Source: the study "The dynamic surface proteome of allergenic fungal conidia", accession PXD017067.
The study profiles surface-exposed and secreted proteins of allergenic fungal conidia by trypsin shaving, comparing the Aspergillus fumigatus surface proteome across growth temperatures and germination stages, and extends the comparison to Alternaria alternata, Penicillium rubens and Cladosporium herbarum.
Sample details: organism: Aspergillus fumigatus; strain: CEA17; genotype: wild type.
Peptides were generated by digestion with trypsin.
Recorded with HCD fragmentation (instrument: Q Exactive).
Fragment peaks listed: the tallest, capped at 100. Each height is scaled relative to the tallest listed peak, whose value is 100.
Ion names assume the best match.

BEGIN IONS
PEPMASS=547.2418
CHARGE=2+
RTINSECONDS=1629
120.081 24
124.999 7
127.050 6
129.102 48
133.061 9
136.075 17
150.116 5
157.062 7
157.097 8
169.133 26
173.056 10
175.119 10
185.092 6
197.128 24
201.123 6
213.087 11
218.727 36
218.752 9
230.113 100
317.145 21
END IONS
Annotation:
133.061: y1+ +N
230.113: y2+ +P
317.145: y3+ +S
173.056: b2+ +GD
213.087: y2-NH3+
157.097: int. SP-CO
169.133: int. PV-CO
185.092: int. SP
197.128: int. PV
120.081: imm F
First choice: GDSSSPVFSPN, probability 0.75
Measured neutral mass: 1092.469 Da